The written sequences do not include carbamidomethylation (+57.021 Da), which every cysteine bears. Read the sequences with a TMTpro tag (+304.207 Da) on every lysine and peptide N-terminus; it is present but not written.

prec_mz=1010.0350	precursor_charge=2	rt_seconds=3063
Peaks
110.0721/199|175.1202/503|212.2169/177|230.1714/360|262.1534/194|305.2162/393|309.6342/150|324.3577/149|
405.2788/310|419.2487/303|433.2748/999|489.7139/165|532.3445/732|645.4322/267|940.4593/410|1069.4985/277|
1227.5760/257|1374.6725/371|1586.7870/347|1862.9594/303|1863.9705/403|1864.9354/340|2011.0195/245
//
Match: QVIFSAEQTYELMR
Estimated probability: 99%
Not ruled out: nothing close
Modified residues: only the fixed ones; Formula: C84[13C]7H144N20[15N]2O27S; Mass error: +4.3 ppm; Matched intensity: 61%; Backbone bonds with an ion: 8 of 13; Taxon: Mus musculus; Neutral mass: 2018.055 Da; Stretches of unproven order: S5-A6, Q8-E11, L12-M13
Peaks accounted for:
| m/z | ion |
|---|---|
| 175.1202 | y1 |
| 419.2487 | y3 |
| 940.4593 | y7 |
| 1069.4985 | y8 |
| 1227.5760 | y10 |
| 1586.7870 | y13 |
| 433.2748 | b1 |
| 532.3445 | b2 |
| 645.4322 | b3 |
| 405.2788 | a1 |
| 305.2162 | intact tag |

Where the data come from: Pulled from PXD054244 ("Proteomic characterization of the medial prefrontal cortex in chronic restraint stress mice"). This sample is of Mus musculus origin. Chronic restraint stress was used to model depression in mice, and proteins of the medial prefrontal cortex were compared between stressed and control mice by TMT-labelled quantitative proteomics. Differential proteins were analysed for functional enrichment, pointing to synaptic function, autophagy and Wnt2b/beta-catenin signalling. Sample conditions: material: medial prefrontal cortex. Digestion protease: trypsin. Mass spectrometer used: Orbitrap Fusion Lumos.